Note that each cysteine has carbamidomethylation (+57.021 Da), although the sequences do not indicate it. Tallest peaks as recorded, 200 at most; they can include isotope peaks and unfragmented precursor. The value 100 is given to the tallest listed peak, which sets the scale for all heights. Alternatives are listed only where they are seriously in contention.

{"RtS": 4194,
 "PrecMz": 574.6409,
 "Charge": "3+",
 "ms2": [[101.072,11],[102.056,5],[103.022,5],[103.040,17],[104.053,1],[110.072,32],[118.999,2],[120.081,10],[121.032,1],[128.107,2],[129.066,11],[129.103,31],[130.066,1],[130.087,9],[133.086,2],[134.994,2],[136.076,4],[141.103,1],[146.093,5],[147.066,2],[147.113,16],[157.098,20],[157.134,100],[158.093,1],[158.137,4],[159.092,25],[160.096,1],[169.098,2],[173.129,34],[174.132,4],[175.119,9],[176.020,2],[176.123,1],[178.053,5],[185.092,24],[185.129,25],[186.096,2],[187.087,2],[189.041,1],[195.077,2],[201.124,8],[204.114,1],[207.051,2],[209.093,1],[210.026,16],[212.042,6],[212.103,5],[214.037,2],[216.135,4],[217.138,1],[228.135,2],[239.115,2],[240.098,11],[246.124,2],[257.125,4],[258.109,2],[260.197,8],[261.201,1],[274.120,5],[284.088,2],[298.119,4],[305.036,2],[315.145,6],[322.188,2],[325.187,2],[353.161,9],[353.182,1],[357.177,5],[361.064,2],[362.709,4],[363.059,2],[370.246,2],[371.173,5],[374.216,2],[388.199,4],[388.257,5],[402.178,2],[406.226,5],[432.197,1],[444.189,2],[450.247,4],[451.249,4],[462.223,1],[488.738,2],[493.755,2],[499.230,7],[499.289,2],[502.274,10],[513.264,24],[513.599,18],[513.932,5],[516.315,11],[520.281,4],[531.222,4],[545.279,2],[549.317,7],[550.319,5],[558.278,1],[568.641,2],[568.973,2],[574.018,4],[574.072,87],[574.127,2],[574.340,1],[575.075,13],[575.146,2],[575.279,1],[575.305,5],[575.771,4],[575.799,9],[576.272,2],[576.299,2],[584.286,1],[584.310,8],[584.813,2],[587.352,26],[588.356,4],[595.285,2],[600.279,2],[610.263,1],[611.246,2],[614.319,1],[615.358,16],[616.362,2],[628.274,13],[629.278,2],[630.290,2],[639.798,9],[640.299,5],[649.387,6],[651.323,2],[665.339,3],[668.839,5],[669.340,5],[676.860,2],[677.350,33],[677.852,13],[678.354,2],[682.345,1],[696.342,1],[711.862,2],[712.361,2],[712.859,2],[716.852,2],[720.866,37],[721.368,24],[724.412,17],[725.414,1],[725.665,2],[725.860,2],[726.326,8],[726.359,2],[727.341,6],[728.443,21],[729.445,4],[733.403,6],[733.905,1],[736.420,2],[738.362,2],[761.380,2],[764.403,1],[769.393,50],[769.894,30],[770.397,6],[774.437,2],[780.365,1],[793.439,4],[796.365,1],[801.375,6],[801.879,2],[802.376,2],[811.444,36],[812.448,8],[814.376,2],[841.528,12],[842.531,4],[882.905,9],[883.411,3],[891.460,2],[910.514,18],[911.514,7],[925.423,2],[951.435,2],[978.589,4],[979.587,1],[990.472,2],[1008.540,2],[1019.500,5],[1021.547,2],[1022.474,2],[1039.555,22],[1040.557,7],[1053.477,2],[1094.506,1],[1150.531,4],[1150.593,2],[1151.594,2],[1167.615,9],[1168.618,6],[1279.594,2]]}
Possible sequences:
- ALPSWQEVSHAQQLK (almost certain)
Formula: C77H120N22O23; Error: +6.5 ppm; Explained intensity: 61%; Backbone bonds with an ion: 13 of 14; Neutral mass: 1720.901 Da; Order not fixed by the main ion series: A1-L2
Peak labels: 101.072: immonium Q, 102.056: immonium E, 110.072: immonium H, 129.103: y1-H2O, 130.087: y1-NH3, 147.113: y1, 157.098: internal PS-CO, 157.134: a2, 158.137: a2 M+1, 159.092: immonium W, 160.096: immonium W M+1, 185.092: internal PS, 185.129: b2, 186.096: internal PS M+1, 240.098: internal QE-H2O, 246.124: internal SW-CO, 257.125: internal QQ, 258.109: internal QE, 260.197: y2, 261.201: y2 M+1, 274.120: internal SW, 315.145: internal WQ, 353.161: internal PSW-H2O, 357.177: internal QEV, 362.709: y6^2, 370.246: y3-H2O, 371.173: internal PSW, 388.257: y3, 402.178: internal SWQ, 406.226: y7^2, 444.189: internal WQE, 499.230: internal PSWQ, 499.289: y4-NH3, 513.264: y13^3, 513.599: y13^3 M+1, 513.932: y13^3 M+2, 516.315: y4, 520.281: y9^2, 531.222: internal SWQE, 584.310: y10^2, 584.813: y10^2 M+1, 587.352: y5, 588.356: y5 M+1, 595.285: b11-NH3^2, 628.274: internal PSWQE, 629.278: internal PSWQE M+1, 665.339: b6-H2O, 668.839: y11-NH3^2, 669.340: y11-NH3^2 M+1, 677.350: y11^2, 677.852: y11^2 M+1, 678.354: y11^2 M+2, 711.862: y12-H2O^2, 712.361: y12-H2O^2 M+1, 712.859: y12-H2O^2 M+2, 720.866: y12^2, 721.368: y12^2 M+1, 724.412: y6, 725.414: y6 M+1, 727.341: internal PSWQEV, 769.393: y13^2, 769.894: y13^2 M+1, 770.397: y13^2 M+2, 793.439: y7-H2O, 811.444: y7, 812.448: y7 M+1, 910.514: y8, 911.514: y8 M+1, 1021.547: y9-H2O, 1039.555: y9, 1040.557: y9 M+1, 1150.593: y10-NH3, 1151.594: y10-NH3 M+1, 1167.615: y10, 1168.618: y10 M+1

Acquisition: Source organism: Homo sapiens. Sample details: strain: U2OS; material: cells; method: Q Exactive HF. Protein cleavage by trypsin. Acquired with HCD fragmentation.